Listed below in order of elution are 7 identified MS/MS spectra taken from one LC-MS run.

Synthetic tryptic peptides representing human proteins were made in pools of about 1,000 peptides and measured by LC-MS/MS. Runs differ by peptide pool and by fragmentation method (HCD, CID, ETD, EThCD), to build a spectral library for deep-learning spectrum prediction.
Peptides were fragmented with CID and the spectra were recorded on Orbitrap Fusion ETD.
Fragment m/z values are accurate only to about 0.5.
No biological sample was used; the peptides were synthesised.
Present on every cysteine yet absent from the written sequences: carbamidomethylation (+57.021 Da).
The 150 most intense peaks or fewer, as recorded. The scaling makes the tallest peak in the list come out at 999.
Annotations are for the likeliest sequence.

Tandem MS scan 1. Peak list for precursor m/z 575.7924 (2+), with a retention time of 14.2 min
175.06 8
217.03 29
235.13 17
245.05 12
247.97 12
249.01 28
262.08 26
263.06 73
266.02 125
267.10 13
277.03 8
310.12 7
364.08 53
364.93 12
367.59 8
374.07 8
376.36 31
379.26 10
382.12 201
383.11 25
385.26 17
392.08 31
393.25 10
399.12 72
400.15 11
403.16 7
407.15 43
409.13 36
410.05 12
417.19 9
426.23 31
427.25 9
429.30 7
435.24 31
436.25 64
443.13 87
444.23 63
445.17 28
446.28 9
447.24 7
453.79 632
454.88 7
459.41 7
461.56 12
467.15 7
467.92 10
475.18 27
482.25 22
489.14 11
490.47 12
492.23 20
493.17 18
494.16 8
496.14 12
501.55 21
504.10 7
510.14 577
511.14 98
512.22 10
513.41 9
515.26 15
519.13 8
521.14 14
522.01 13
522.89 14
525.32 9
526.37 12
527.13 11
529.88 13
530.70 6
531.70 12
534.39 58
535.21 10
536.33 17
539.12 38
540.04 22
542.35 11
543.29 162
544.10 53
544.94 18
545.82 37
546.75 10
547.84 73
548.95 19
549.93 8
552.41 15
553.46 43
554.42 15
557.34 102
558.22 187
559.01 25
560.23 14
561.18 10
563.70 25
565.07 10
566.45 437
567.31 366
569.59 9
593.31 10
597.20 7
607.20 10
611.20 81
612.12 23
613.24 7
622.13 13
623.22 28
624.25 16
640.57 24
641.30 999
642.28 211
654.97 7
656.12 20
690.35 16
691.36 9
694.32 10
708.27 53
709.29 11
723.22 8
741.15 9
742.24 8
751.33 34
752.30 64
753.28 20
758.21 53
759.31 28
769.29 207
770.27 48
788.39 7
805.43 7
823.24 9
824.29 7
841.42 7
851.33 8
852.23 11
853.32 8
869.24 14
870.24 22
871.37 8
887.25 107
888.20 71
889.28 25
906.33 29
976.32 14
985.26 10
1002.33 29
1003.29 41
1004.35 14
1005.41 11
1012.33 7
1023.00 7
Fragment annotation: a2 (217.03), b3-H2O (364.08), b3-H2O M+1 (364.93), b3 (382.12), b3 M+1 (383.11), y4 (443.13), y8^2 (453.79), a4 (482.25), b4 (510.14), b4 M+1 (511.14), parent-H2O^2 (566.45), y6-H2O (623.22), y6 (641.30), y6 M+1 (642.28), b6 (708.27), b6 M+1 (709.29), y7-H2O (751.33), y7-NH3 (752.30), y7-NH3 M+1 (753.28), y7 (769.29), y7 M+1 (770.27), y8 (906.33)
Rank 1: MLHQPTPGNR (0.99)
Calculated mass: 1149.5713 Da; Order taken from the database: M1-L2, P5-T6, P7-R10

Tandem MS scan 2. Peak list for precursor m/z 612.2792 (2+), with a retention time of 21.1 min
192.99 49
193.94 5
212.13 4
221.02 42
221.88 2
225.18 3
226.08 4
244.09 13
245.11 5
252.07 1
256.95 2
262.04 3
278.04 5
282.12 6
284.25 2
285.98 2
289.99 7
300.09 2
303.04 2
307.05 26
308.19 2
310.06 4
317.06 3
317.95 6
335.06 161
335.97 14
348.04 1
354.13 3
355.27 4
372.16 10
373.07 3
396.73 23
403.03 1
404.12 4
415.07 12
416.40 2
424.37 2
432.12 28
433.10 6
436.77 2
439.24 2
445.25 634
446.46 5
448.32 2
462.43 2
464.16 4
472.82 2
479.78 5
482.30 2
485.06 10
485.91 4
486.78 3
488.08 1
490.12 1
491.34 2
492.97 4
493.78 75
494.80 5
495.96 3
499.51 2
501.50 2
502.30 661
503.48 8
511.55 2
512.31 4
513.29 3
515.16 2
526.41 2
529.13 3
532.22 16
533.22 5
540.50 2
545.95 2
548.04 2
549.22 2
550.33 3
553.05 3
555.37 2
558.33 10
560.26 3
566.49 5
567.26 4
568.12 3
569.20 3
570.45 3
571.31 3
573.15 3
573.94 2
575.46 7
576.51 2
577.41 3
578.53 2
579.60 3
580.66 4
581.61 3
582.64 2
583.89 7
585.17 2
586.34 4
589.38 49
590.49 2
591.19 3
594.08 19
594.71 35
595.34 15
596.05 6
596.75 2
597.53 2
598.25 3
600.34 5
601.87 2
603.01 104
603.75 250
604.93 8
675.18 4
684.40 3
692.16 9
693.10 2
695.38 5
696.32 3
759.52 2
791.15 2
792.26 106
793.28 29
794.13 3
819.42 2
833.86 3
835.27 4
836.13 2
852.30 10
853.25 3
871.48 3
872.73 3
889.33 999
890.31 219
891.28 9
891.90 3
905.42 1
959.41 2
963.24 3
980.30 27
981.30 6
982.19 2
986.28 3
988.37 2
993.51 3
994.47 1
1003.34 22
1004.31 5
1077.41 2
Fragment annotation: a2 (192.99), b2 (221.02), a3 (307.05), b3 (335.06), y6^2 (396.73), b4 (432.12), b4 M+1 (433.10), y7^2 (445.25), y8^2 (502.30), parent-H2O^2 (603.01), y6 (792.26), y6 M+1 (793.28), y7 (889.33), y7 M+1 (890.31), b8 (980.30), b8 M+1 (981.30), y8 (1003.34), y8 M+1 (1004.31)
Rank 1: GYNPPYCQPK (0.99)
Calculated mass: 1222.5441 Da; Order taken from the database: G1-Y2, P5-Q8, P9-K10

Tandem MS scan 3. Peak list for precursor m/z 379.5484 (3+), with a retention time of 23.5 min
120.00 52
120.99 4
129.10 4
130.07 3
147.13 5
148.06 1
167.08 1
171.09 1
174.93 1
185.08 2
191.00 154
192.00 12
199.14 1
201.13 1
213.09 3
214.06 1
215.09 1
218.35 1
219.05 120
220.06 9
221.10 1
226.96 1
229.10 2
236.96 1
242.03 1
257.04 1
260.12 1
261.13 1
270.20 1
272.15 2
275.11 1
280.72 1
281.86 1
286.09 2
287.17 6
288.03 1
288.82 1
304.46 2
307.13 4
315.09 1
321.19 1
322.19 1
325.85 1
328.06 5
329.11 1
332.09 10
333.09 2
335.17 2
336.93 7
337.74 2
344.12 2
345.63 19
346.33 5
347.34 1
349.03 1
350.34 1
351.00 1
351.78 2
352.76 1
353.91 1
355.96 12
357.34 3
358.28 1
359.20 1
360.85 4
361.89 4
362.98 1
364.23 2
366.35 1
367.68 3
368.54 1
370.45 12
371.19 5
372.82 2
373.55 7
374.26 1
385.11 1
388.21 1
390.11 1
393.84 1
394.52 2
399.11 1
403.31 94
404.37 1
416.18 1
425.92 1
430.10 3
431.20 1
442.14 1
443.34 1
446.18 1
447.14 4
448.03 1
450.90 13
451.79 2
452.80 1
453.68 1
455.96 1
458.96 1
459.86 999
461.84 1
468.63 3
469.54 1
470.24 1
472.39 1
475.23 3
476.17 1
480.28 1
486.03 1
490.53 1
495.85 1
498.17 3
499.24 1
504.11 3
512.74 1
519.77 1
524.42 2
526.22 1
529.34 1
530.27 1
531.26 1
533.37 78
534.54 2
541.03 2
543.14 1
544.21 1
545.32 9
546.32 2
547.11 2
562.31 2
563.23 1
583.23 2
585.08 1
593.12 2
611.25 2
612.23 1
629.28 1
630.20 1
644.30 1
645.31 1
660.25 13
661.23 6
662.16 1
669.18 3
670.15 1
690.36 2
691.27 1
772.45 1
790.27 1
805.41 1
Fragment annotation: imm F (120.00), a2 (191.00), b2 (219.05), y7^2 (403.31), y8^2 (459.86), y9^2 (533.37)
Rank 1: AFIDQSSLKK (0.90)
Calculated mass: 1135.6237 Da; Order taken from the database: D4-K10

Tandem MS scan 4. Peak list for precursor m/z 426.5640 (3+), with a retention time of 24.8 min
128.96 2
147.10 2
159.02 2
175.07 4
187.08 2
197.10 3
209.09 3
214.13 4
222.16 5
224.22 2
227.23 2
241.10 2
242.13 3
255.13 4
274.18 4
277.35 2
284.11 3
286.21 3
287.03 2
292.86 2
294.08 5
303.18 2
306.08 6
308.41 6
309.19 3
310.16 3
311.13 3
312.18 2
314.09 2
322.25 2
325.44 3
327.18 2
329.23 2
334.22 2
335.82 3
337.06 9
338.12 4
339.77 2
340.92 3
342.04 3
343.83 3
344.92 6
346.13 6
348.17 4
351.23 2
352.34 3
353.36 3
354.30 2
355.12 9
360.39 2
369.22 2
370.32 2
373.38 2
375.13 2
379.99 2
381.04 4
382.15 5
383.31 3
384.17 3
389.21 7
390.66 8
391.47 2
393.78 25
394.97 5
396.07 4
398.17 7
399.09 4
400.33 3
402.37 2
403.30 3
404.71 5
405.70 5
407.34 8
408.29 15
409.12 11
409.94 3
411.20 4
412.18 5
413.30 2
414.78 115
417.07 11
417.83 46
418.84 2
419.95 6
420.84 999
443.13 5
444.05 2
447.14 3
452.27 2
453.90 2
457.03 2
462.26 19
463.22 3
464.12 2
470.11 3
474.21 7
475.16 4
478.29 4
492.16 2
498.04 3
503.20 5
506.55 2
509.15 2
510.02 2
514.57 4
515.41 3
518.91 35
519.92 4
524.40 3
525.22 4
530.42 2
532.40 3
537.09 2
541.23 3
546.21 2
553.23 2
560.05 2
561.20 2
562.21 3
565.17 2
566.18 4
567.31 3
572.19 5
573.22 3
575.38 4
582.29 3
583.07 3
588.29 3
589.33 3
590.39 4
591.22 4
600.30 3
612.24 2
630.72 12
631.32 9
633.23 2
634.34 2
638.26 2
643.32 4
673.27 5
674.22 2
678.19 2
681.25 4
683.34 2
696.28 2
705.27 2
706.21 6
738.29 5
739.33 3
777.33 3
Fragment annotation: y6^2 (393.78), parent-H2O^3 (420.84), y8^2 (518.91)
Rank 1: QLIHLTEHMR (0.90)
Calculated mass: 1276.6710 Da; Order taken from the database: Q1-L2, I3-H4, L5-R10

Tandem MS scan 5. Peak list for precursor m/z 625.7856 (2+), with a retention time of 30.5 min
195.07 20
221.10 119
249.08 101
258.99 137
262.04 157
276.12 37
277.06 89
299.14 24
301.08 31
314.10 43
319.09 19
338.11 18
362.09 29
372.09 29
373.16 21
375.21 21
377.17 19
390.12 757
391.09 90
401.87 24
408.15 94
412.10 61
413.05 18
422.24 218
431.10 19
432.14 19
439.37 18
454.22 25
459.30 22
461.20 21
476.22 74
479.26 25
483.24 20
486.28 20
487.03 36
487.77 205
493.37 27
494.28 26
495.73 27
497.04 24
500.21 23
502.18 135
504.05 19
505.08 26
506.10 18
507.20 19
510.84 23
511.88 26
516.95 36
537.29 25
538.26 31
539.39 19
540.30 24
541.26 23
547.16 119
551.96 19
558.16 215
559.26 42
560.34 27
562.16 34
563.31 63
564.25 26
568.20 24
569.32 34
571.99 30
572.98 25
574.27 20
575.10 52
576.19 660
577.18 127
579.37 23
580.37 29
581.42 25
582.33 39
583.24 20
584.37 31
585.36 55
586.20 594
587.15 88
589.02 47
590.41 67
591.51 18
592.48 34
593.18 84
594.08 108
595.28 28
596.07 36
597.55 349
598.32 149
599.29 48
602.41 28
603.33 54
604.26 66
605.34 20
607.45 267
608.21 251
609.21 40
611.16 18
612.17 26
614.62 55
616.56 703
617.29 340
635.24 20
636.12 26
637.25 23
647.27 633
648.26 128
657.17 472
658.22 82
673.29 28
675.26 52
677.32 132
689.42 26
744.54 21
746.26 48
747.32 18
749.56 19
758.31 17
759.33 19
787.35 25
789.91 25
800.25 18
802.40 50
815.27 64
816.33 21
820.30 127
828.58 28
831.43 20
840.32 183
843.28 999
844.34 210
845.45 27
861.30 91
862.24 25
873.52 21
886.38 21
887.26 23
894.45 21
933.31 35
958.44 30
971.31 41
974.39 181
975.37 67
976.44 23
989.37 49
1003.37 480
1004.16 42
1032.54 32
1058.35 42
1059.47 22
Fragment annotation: a2 (249.08), b2-H2O (258.99), y2 (262.04), b2 (277.06), y3-H2O (372.09), y3 (390.12), y3 M+1 (391.09), b3 (408.15), y7^2 (422.24), y8^2 (487.77), b4 (505.08), y4-H2O (558.16), y4 (576.19), y4 M+1 (577.18), b5-H2O (586.20), b5-H2O M+1 (587.15), b5 (604.26), b5 M+1 (605.34), parent-H2O^2 (616.56), y5 (647.27), y5 M+1 (648.26), b6-H2O (657.17), b6-H2O M+1 (658.22), b6 (675.26), y6 (746.26), y6 M+1 (747.32), y7 (843.28), y7 M+1 (844.34), b7 (861.30), b7 M+1 (862.24), b8-H2O (971.31), y8 (974.39), y8 M+1 (975.37), b8 (989.37), b9-H2O (1058.35), b9-H2O M+1 (1059.47)
Rank 1: EM[+15.9949]MPVAWQSR (0.99)
Calculated mass: 1249.5584 Da; Order taken from the database: E1-M2, S9-R10

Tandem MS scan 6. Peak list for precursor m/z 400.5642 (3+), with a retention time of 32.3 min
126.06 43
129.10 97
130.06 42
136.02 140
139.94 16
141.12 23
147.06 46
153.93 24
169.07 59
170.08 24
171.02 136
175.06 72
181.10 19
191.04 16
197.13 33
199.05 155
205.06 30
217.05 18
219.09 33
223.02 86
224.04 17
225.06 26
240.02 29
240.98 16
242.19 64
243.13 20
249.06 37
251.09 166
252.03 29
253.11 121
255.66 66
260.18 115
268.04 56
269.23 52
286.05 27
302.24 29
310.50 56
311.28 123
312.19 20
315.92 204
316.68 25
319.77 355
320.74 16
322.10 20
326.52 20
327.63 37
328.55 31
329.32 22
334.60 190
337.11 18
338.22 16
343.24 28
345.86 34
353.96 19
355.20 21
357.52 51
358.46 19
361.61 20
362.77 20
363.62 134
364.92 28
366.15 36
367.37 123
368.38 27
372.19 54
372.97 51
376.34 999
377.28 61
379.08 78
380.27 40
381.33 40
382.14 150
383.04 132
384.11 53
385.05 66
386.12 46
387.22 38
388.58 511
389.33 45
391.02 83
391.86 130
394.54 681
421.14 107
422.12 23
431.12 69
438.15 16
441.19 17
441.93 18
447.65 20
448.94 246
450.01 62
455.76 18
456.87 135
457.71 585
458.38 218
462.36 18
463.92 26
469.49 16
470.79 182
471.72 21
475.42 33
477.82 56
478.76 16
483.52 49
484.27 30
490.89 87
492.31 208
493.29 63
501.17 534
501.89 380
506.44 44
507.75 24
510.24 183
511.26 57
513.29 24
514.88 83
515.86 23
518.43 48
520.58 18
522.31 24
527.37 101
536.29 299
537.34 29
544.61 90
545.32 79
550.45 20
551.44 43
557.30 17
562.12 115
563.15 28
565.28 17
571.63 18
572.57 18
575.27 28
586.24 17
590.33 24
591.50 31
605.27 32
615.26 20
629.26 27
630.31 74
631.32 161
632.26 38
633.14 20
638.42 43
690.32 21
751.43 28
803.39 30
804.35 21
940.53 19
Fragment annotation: y1-H2O (129.10), imm Y (136.02), y1 (147.06), a2 (171.02), b2 (199.05), y2 (260.18), b3 (286.05), y5^2 (319.77), y8^3 (334.60), y9^3 (363.62), y6^2 (376.34), parent-H2O^3 (394.54), a4 (421.14), b4 or y7-H2O^2 (448.94), y7^2 (457.71), b8^2 (470.79), y4-H2O or y8-H2O^2 (492.31), y8^2 (501.17), y4 (510.24), y4 M+1 (511.26), b9^2 (527.37), y9^2 (544.61), b5 (562.12), b5 M+1 (563.15), y5 (638.42), b6 (690.32), y6 (751.43), b7 (803.39)
Rank 1: [-17.0265]-QSSYLKIHLK (0.99)
Calculated mass: 1198.6710 Da; Order taken from the database: none

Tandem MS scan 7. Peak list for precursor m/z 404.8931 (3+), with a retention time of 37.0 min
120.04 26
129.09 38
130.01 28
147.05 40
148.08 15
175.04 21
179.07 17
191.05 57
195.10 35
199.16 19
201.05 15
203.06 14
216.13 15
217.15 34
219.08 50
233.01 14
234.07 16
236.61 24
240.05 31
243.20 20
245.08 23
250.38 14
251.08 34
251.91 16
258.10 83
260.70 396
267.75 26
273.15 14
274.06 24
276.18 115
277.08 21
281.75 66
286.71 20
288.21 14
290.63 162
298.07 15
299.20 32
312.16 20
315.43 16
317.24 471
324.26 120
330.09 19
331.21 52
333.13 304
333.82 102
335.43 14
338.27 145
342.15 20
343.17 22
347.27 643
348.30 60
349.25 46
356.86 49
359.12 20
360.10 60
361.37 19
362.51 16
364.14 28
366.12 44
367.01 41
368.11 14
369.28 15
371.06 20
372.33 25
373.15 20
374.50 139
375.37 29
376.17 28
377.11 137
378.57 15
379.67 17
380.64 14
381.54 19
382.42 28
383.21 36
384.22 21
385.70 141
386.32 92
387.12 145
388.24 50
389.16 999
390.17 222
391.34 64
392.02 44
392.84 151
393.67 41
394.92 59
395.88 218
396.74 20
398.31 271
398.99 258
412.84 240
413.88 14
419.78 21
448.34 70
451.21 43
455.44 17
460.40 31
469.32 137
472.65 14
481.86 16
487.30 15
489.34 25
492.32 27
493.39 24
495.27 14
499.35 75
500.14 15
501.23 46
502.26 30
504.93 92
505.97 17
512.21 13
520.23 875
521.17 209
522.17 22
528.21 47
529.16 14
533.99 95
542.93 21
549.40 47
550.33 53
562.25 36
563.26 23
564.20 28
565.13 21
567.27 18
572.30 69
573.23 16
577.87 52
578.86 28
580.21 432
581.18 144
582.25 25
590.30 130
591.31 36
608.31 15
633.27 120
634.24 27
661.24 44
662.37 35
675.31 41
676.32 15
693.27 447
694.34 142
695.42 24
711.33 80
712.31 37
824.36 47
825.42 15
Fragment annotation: y1 (147.05), b2 (251.08), y2-H2O (258.10), y4^2 (260.70), y2 (276.18), b5^2 (290.63), y5^2 (317.24), b6-H2O^2 (338.27), b6^2 (347.27), b3 (364.14), y3 (389.16), y3 M+1 (390.17), parent-H2O^3 (398.99), b7^2 (412.84), b4 (451.21), b8^2 (469.32), y4 (520.23), y4 M+1 (521.17), b9^2 (533.99), b5 (580.21), b5 M+1 (581.18), y5 (633.27), y5 M+1 (634.24), b6 (693.27), b6 M+1 (694.34), b7 (824.36), b7 M+1 (825.42)
Rank 1: IHLSELMLEK (0.99)
Calculated mass: 1211.6584 Da; Order taken from the database: I1-H2